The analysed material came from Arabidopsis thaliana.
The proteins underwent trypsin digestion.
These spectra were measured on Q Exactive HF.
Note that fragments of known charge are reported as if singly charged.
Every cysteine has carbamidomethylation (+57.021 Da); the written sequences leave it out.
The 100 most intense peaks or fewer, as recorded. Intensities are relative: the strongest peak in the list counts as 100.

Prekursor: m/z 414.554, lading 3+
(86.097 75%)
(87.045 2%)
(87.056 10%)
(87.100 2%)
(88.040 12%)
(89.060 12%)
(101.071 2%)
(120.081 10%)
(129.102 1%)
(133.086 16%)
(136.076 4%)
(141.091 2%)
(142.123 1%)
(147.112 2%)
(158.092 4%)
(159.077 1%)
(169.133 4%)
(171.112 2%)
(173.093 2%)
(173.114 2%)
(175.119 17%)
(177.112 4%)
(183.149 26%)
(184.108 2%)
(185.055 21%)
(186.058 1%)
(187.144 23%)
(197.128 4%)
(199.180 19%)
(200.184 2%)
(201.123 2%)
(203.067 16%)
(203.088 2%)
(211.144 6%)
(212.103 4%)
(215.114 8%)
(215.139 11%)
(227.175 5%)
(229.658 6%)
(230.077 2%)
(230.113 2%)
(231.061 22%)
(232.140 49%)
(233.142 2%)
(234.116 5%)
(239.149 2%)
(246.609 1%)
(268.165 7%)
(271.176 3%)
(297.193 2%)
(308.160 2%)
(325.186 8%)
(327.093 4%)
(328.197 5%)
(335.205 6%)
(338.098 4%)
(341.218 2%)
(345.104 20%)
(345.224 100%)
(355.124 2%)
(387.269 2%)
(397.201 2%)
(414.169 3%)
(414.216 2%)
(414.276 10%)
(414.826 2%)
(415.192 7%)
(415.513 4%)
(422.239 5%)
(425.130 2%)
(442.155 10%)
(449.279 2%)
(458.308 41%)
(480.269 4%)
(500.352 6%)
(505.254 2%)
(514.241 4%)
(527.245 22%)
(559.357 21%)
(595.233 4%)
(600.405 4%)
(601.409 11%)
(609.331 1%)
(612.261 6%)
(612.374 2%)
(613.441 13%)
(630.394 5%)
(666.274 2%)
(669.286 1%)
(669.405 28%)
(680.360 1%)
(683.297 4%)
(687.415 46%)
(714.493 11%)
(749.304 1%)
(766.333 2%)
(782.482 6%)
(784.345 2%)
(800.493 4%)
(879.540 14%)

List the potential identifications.
1. DDNPIGATLIGR (very strong)

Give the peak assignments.
175.119 y1 | 232.140 y2 | 345.224 y3 | 173.114 y3 2+ | 458.308 y4 | 229.658 y4 2+ | 559.357 y5 | 630.394 y6 | 687.415 y7 | 800.493 y8 | 449.279 y9 2+ | 231.061 b2 | 345.104 b3 | 442.155 b4 | 612.261 b6 | 683.297 b7 | 784.345 b8 | 158.092 y1-NH3 | 215.114 y2-NH3 | 328.197 y3-NH3 | 271.176 y5-H2O 2+ | 612.374 y6-H2O | 669.405 y7-H2O | 335.205 y7-H2O 2+ | 782.482 y8-H2O | 879.540 y9-H2O | 327.093 b3-H2O | 425.130 b4-NH3 | 595.233 b6-NH3 | 666.274 b7-NH3 | 766.333 b8-H2O | 88.040 a1 | 203.067 a2 | 171.112 int(IG) | 173.093 int(AT) | 183.149 int(PI-CO) | 184.108 int(NP-CO) | 187.144 int(TL-CO) | 197.128 int(TL-H2O) | 199.180 int(LI-CO) | 211.144 int(PI) | 212.103 int(NP) | 215.139 int(TL) | 227.175 int(LI) | 230.077 int(DN) | 230.113 int(GAT) | 268.165 int(PIG) | 325.186 int(NPI) | 86.097 immonium L/I | 87.056 immonium N | 87.100 immonium L/I iso1 | 200.184 int(LI-CO) iso1 | 233.142 y2 iso1

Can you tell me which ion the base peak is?
m/z 345.224 is due to y3, that is, the last 3 residues (IGR), charge 1+.

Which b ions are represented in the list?
b2, b3, b4, b6, b7 and b8.

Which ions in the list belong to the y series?
y1, y2, y3, y4, y5, y6, y7, y8 and y9.

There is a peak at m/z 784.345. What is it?
m/z 784.345 represents b8, namely the first 8 residues (DDNPIGAT), charge 1+.